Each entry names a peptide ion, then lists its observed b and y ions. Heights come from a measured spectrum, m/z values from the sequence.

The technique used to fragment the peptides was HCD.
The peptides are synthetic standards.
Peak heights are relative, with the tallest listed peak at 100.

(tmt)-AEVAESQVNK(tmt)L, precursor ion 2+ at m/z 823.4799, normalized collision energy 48
301.207 : 52 = b1,
430.250 : 100 = b2,
489.360 : 8 = y2,
529.318 : 33 = b3,
600.355 : 24 = b4,
603.403 : 7 = y3,
702.471 : 1 = y4,
729.398 : 17 = b5,
816.430 : 8 = b6,
944.489 : 4 = b7

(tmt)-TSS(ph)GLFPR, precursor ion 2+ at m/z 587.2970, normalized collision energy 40
175.119 : 77 = y1,
272.172 : 100 = y2,
331.218 : 45 = b1,
418.250 : 15 = b2,
419.240 : 38 = y3,
532.324 : 8 = y4,
589.346 : 40 = y5,
642.270 : 4 = b4,
755.354 : 12 = b5

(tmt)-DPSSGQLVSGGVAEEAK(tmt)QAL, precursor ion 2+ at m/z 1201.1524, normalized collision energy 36
345.197 : 100 = b1,
442.250 : 4 = b2,
529.282 : 10 = b3,
616.314 : 10 = b4,
673.335 : 10 = b5,
688.456 : 18 = y4,
759.493 : 20 = y5,
801.394 : 34 = b6,
888.535 : 12 = y6,
914.478 : 30 = b7,
1013.547 : 23 = b8,
1017.578 : 8 = y7,
1029.057 : 2 = y19^2,
1036.057 : 12 = b17^2,
1088.615 : 14 = y8,
1100.087 : 12 = b18^2,
1100.578 : 16 = b9,
1135.605 : 7 = b19^2,
1157.600 : 5 = b10,
1214.621 : 7 = b11,
1244.705 : 6 = y10,
1301.726 : 11 = y11,
1313.690 : 6 = b12,
1384.727 : 3 = b13,
1388.758 : 22 = y12,
1487.827 : 8 = y13,
1513.770 : 3 = b14,
1600.911 : 4 = y14,
1642.812 : 2 = b15,
1713.849 : 2 = b16,
1785.991 : 2 = y16

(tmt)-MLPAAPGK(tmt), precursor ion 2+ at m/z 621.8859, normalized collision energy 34
361.211 : 63 = b1,
376.276 : 7 = y1,
385.242 : 3 = y6^2,
433.297 : 3 = y2,
441.784 : 2 = y7^2,
474.295 : 83 = b2,
530.350 : 70 = y3,
601.387 : 17 = y4,
642.385 : 12 = b4,
672.424 : 7 = y5,
713.422 : 26 = b5,
769.477 : 100 = y6,
882.561 : 15 = y7

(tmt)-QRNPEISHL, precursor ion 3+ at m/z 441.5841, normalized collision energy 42
132.102 : 9 = y1,
257.669 : 18 = b2^2,
269.161 : 14 = y2,
314.690 : 25 = b3^2,
356.193 : 5 = y3,
358.229 : 13 = b1,
363.216 : 8 = b4^2,
427.738 : 100 = b5^2,
484.280 : 15 = b6^2,
527.796 : 10 = b7^2,
628.373 : 4 = b3,
854.468 : 15 = b5

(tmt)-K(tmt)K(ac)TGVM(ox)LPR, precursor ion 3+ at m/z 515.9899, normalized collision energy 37
175.119 : 33 = y1,
272.172 : 21 = y2,
294.218 : 20 = b1^2,
379.270 : 24 = b2^2,
385.256 : 10 = y3,
429.794 : 21 = b3^2,
458.305 : 36 = b4^2,
507.839 : 100 = b5^2,
581.357 : 56 = b6^2,
587.428 : 3 = b1,
637.899 : 17 = b7^2,
686.425 : 5 = b8^2,
688.381 : 7 = y6,
789.429 : 4 = y7,
959.534 : 3 = y8,
1014.671 : 2 = b5

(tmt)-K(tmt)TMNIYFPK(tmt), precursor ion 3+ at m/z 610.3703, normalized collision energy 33
237.168 : 13 = y2^2,
294.218 : 3 = b1^2,
310.702 : 3 = y3^2,
344.742 : 7 = b2^2,
376.276 : 15 = y1,
410.262 : 15 = b3^2,
467.283 : 53 = b4^2,
473.328 : 93 = y2,
523.825 : 66 = b5^2,
587.428 : 2 = b1,
605.357 : 100 = b6^2,
620.397 : 32 = y3,
678.891 : 38 = b7^2,
688.476 : 1 = b2,
783.460 : 20 = y4,
819.516 : 2 = b3,
896.544 : 3 = y5,
933.559 : 4 = b4,
1010.587 : 2 = y6,
1046.643 : 3 = b5,
1141.628 : 1 = y7,
1209.707 : 4 = b6,
1356.775 : 4 = b7

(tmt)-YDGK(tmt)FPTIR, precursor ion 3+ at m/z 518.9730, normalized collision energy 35
175.119 : 69 = y1,
288.203 : 4 = y2,
389.251 : 1 = y3,
393.234 : 7 = b1,
461.774 : 32 = b4^2,
486.303 : 11 = y4,
495.819 : 2 = y6^2,
508.260 : 45 = b2,
524.329 : 100 = y7^2,
535.308 : 67 = b5^2,
565.282 : 1 = b3,
581.843 : 13 = y8^2,
583.834 : 4 = b6^2,
633.372 : 4 = y5,
634.358 : 53 = b7^2,
690.900 : 26 = b8^2

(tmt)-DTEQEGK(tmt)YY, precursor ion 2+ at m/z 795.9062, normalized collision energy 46
182.081 : 2 = y1,
345.197 : 100 = b1,
446.245 : 42 = b2,
575.287 : 77 = b3,
702.402 : 7 = y3,
703.346 : 44 = b4,
759.424 : 13 = y4,
832.389 : 24 = b5,
888.466 : 8 = y5,
889.410 : 15 = b6

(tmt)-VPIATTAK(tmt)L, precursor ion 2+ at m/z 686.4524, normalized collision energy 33
329.239 : 100 = b1,
426.291 : 1 = b2,
489.360 : 5 = y2,
522.337 : 10 = y8^2,
539.375 : 4 = b3,
560.397 : 5 = y3,
610.413 : 4 = b4,
620.905 : 7 = b8^2,
661.445 : 6 = y4,
711.460 : 2 = b5,
762.492 : 8 = y5,
812.508 : 2 = b6,
833.529 : 10 = y6,
883.545 : 1 = b7,
946.613 : 2 = y7,
1043.666 : 83 = y8

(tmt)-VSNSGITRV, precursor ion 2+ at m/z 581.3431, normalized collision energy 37
118.086 : 6 = y1,
274.187 : 10 = y2,
329.239 : 90 = b1,
375.235 : 9 = y3,
416.271 : 19 = b2,
488.319 : 2 = y4,
522.804 : 91 = b8^2,
530.314 : 24 = b3,
545.341 : 12 = y5,
617.346 : 18 = b4,
632.373 : 12 = y6,
674.367 : 100 = b5,
746.416 : 11 = y7,
787.451 : 64 = b6,
833.448 : 72 = y8,
888.499 : 22 = b7

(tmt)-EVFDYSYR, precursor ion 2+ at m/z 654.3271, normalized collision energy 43
175.119 : 100 = y1,
338.182 : 16 = y2,
359.213 : 87 = b1,
425.214 : 9 = y3,
458.281 : 42 = b2,
588.278 : 71 = y4,
605.350 : 15 = b3,
703.305 : 4 = y5,
720.377 : 70 = b4,
850.373 : 4 = y6,
883.440 : 7 = b5,
949.441 : 7 = y7,
970.472 : 3 = b6

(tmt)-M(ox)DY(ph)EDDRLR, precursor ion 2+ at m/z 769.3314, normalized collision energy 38
175.119 : 55 = y1,
288.203 : 46 = y2,
337.683 : 2 = y5^2,
377.206 : 11 = b1,
444.304 : 100 = y3,
492.233 : 14 = b2,
523.719 : 3 = y7^2,
559.331 : 90 = y4,
581.232 : 2 = y8^2,
625.734 : 3 = b7^2,
674.358 : 10 = y5,
682.276 : 4 = b8^2,
864.305 : 4 = b4,
979.332 : 17 = b5,
1046.430 : 20 = y7,
1094.359 : 6 = b6,
1161.457 : 13 = y8

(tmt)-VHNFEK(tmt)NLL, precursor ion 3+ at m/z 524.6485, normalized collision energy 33
132.102 : 2 = y1,
233.652 : 19 = b2^2,
245.186 : 5 = y2,
290.674 : 100 = b3^2,
329.239 : 16 = b1,
364.208 : 35 = b4^2,
428.729 : 33 = b5^2,
466.298 : 61 = b2,
580.340 : 19 = b3,
607.358 : 26 = b6^2,
664.380 : 32 = b7^2,
716.487 : 23 = y4,
720.922 : 4 = b8^2,
845.529 : 18 = y5,
856.451 : 2 = b5,
992.598 : 7 = y6